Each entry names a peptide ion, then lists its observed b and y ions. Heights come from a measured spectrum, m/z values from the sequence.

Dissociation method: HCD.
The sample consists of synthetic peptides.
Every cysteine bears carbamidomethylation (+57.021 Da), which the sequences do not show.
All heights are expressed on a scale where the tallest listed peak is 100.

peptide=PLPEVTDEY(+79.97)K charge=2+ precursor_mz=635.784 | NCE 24
mz:147.113 int:2 <y1>
mz:211.144 int:33 <b2>
mz:390.142 int:2 <y2>
mz:519.185 int:2 <y3>
mz:530.715 int:100 <y8^2>
mz:536.308 int:2 <b5>
mz:587.257 int:5 <y9^2>
mz:634.212 int:2 <y4>
mz:735.260 int:5 <y5>
mz:834.328 int:5 <y6>
mz:963.371 int:2 <y7>
mz:1060.423 int:73 <y8>
mz:1173.508 int:1 <y9>

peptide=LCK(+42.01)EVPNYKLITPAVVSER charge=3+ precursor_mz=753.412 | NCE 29
mz:175.119 int:8 <y1>
mz:274.122 int:26 <b2>
mz:379.214 int:19 <y7^2>
mz:391.194 int:6 <y3>
mz:429.738 int:9 <y8^2>
mz:444.228 int:21 <b3>
mz:490.262 int:7 <y4>
mz:573.270 int:21 <b4>
mz:587.800 int:10 <b9^2>
mz:589.330 int:9 <y5>
mz:606.869 int:6 <y11^2>
mz:644.342 int:27 <b10^2>
mz:660.367 int:12 <y6>
mz:672.339 int:27 <b5>
mz:688.401 int:5 <y12^2>
mz:745.422 int:2 <y13^2>
mz:751.408 int:2 <b12^2>
mz:757.420 int:100 <y7>
mz:793.949 int:87 <y14^2>
mz:843.483 int:29 <y15^2>
mz:858.468 int:75 <y8>
mz:883.434 int:2 <b7>
mz:908.004 int:29 <y16^2>
mz:971.552 int:54 <y9>
mz:993.057 int:81 <y17^2>
mz:1046.498 int:9 <b8>
mz:1073.072 int:13 <y18^2>
mz:1084.636 int:46 <y10>
mz:1212.731 int:10 <y11>
mz:1287.677 int:2 <b10>
mz:1375.794 int:2 <y12>
mz:1586.890 int:7 <y14>

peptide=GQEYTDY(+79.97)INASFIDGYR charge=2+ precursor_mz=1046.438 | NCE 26
mz:175.119 int:15 <y1>
mz:186.087 int:37 <b2>
mz:315.130 int:60 <b3>
mz:338.182 int:2 <y2>
mz:395.204 int:61 <y3>
mz:478.193 int:12 <b4>
mz:510.231 int:49 <y4>
mz:579.241 int:9 <b5>
mz:623.315 int:31 <y5>
mz:694.268 int:7 <b6>
mz:770.383 int:36 <y6>
mz:807.845 int:4 <y13^2>
mz:857.415 int:80 <y7>
mz:889.377 int:13 <y14^2>
mz:928.452 int:46 <y8>
mz:937.298 int:12 <b7>
mz:953.898 int:3 <y15^2>
mz:1042.495 int:100 <y9>
mz:1050.382 int:17 <b8>
mz:1155.579 int:41 <y10>
mz:1164.425 int:3 <b9>
mz:1235.462 int:11 <b10>
mz:1398.609 int:23 <y11>
mz:1469.562 int:2 <b12>
mz:1513.636 int:31 <y12>
mz:1614.684 int:32 <y13>
mz:1777.747 int:7 <y14>

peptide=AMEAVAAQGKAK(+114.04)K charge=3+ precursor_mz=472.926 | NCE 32
mz:147.113 int:26 <y1>
mz:203.085 int:36 <b2>
mz:332.127 int:24 <b3>
mz:387.235 int:6 <y6^2>
mz:403.165 int:4 <b4>
mz:422.754 int:27 <y7^2>
mz:458.272 int:62 <y8^2>
mz:507.806 int:47 <y9^2>
mz:543.325 int:60 <y10^2>
mz:607.846 int:100 <y11^2>
mz:645.404 int:63 <y5>
mz:673.366 int:16 <y12^2>
mz:773.463 int:39 <y6>
mz:844.500 int:76 <y7>
mz:915.537 int:96 <y8>
mz:1014.605 int:17 <y9>

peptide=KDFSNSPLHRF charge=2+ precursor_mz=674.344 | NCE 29
mz:166.086 int:4 <y1>
mz:244.129 int:33 <b2>
mz:322.187 int:39 <y2>
mz:391.198 int:28 <b3>
mz:435.733 int:5 <y7^2>
mz:459.246 int:29 <y3>
mz:478.230 int:9 <b4>
mz:479.249 int:12 <y8^2>
mz:552.783 int:57 <y9^2>
mz:572.330 int:10 <y4>
mz:591.804 int:57 <b10^2>
mz:610.296 int:50 <y10^2>
mz:669.383 int:100 <y5>
mz:679.305 int:17 <b6>
mz:756.415 int:51 <y6>
mz:870.458 int:49 <y7>
mz:889.441 int:11 <b8>
mz:957.490 int:71 <y8>
mz:1026.500 int:16 <b9>
mz:1104.558 int:67 <y9>
mz:1219.585 int:50 <y10>

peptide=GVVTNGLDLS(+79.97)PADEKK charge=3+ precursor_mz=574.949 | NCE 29
mz:147.113 int:32 <y1>
mz:157.097 int:93 <b2>
mz:256.166 int:34 <b3>
mz:275.208 int:22 <y2>
mz:344.187 int:12 <y6^2>
mz:357.213 int:23 <b4>
mz:404.250 int:28 <y3>
mz:519.277 int:19 <y4>
mz:541.742 int:9 <y9^2>
mz:626.795 int:35 <y11^2>
mz:683.816 int:54 <y12^2>
mz:687.367 int:86 <y6>
mz:734.340 int:100 <y13^2>
mz:756.389 int:29 <b8>
mz:783.874 int:79 <y14^2>
mz:854.366 int:30 <y7>
mz:869.473 int:37 <b9>
mz:967.450 int:22 <y8>
mz:1082.477 int:38 <y9>
mz:1252.582 int:17 <y11>

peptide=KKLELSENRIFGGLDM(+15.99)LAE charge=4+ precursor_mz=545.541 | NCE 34
mz:129.102 int:24 <b2^2>
mz:148.060 int:100 <y1>
mz:219.098 int:42 <y2>
mz:257.197 int:6 <b2>
mz:306.708 int:2 <b5^2>
mz:332.182 int:1 <y3>
mz:350.224 int:1 <b6^2>
mz:370.281 int:3 <b3>
mz:414.745 int:2 <b7^2>
mz:453.598 int:1 <b11^3>
mz:472.605 int:3 <b12^3>
mz:491.612 int:11 <b13^3>
mz:499.324 int:3 <b4>
mz:529.307 int:3 <b14^3>
mz:549.817 int:8 <b9^2>
mz:567.649 int:48 <b15^3>
mz:606.359 int:15 <b10^2>
mz:612.408 int:4 <b5>
mz:616.661 int:10 <b16^3>
mz:679.893 int:23 <b11^2>
mz:708.404 int:11 <b12^2>
mz:736.915 int:51 <b13^2>
mz:793.457 int:29 <b14^2>
mz:828.483 int:3 <b7>
mz:850.970 int:97 <b15^2>
mz:924.488 int:34 <b16^2>
mz:981.030 int:1 <b17^2>

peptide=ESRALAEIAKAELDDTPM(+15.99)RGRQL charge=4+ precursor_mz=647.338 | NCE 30
mz:379.196 int:5 <b7^2>
mz:435.738 int:5 <b8^2>
mz:487.764 int:100 <y8^2>
mz:545.277 int:24 <y9^2>
mz:549.282 int:19 <y14^3>
mz:570.822 int:19 <b11^2>
mz:572.961 int:14 <y15^3>
mz:602.791 int:10 <y10^2>
mz:610.656 int:10 <y16^3>
mz:628.341 int:14 <b6>
mz:635.344 int:10 <b12^2>
mz:659.333 int:14 <y11^2>
mz:723.854 int:24 <y12^2>
mz:724.364 int:19 <b20^3>
mz:749.399 int:14 <b14^2>
mz:757.384 int:48 <b7>
mz:759.372 int:67 <y13^2>
mz:806.912 int:43 <b15^2>
mz:823.420 int:19 <y14^2>
mz:858.939 int:14 <y15^2>
mz:870.468 int:24 <b8>
mz:941.505 int:33 <b9>

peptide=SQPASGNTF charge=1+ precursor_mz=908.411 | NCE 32
mz:216.098 int:48 <b2>
mz:267.134 int:6 <y2>
mz:313.151 int:19 <b3>
mz:381.177 int:2 <y3>
mz:384.188 int:6 <b4>
mz:471.220 int:2 <b5>
mz:525.230 int:7 <y5>
mz:528.241 int:21 <b6>
mz:596.267 int:3 <y6>
mz:642.284 int:2 <b7>
mz:693.320 int:100 <y7>
mz:743.332 int:2 <b8>

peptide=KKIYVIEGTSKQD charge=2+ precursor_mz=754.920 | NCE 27
mz:257.197 int:25 <b2>
mz:262.103 int:37 <y2>
mz:370.281 int:37 <b3>
mz:390.198 int:12 <y3>
mz:477.230 int:10 <y4>
mz:533.345 int:16 <b4>
mz:624.372 int:32 <b11^2>
mz:632.413 int:36 <b5>
mz:635.299 int:31 <y6>
mz:688.401 int:100 <b12^2>
mz:690.872 int:35 <y12^2>
mz:745.497 int:33 <b6>
mz:764.342 int:30 <y7>
mz:874.540 int:30 <b7>
mz:877.426 int:37 <y8>
mz:976.495 int:22 <y9>
mz:1032.609 int:9 <b9>
mz:1119.641 int:11 <b10>
mz:1139.558 int:35 <y10>
mz:1247.736 int:40 <b11>
mz:1252.642 int:40 <y11>